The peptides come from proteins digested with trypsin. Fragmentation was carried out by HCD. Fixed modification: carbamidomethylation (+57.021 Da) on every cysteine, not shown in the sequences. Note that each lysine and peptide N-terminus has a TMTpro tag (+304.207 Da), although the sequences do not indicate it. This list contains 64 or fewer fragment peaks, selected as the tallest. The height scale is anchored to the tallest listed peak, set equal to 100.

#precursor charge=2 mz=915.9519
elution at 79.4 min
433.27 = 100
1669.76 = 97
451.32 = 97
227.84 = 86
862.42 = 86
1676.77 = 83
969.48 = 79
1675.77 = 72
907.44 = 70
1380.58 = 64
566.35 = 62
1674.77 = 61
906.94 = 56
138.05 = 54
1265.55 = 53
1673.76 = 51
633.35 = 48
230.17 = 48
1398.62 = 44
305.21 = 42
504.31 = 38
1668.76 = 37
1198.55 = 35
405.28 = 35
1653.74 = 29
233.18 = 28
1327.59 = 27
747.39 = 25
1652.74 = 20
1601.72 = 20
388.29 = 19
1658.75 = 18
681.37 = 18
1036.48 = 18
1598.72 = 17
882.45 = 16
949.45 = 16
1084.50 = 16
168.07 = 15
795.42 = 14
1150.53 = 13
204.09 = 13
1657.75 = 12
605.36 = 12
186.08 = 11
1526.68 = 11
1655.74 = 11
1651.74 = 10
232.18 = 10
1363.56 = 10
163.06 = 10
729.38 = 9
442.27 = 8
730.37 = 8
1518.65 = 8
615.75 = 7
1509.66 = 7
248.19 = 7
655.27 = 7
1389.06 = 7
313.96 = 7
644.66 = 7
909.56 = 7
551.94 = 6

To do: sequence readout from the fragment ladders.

For precursor m/z 915.9519 and charge 2+: neutral mass 1829.889 Da.

Series: y; read from: C-terminus; start: water plus a proton (19.018):
y1 451.32: +432.30 = K(+304.21)
y2 566.35: +115.03 = D
y3 681.37: +115.02 = D
y4 795.42: +114.05 = N
y5 882.45: +87.03 = S
y6 969.48: +87.03 = S
y7 1084.50: +115.02 = D
y8 1198.55: +114.05 = N
y9 1327.59: +129.04 = E
y10 1398.62: +71.03 = A
Difference between MH+ and the last y ion: 432.28 = Q with the terminal +304.21

The b series goes from the N-terminus, and its starting value is a proton (1.007):
b1 433.27: +432.26 = Q with the terminal +304.21
b2 504.31: +71.04 = A
b3 633.35: +129.04 = E
b4 747.39: +114.04 = N
b5 862.42: +115.03 = D
b6 949.45: +87.03 = S
b7 1036.48: +87.03 = S
b8 1150.53: +114.05 = N
b9 1265.55: +115.02 = D
b10 1380.58: +115.03 = D
Interval from the last b ion to the full peptide (MH+ less H2O): 432.31 = K(+304.21)

With a calculated mass of 1829.889 Da, QAENDSSNDDK is the matched peptide.

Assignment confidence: confident, 99%
Ion assignments:
451.32	y1
566.35	y2
681.37	y3
795.42	y4
882.45	y5
969.48	y6
1084.50	y7
1198.55	y8
1327.59	y9
1398.62	y10
433.27	b1
504.31	b2
633.35	b3
747.39	b4
862.42	b5
949.45	b6
1036.48	b7
1150.53	b8
1265.55	b9
1380.58	b10
729.38	b4-18
730.37	b4-17
1363.56	b10-17
405.28	a1
605.36	a3
906.94	precursor-18^2
907.44	precursor-17^2
305.21	tag ion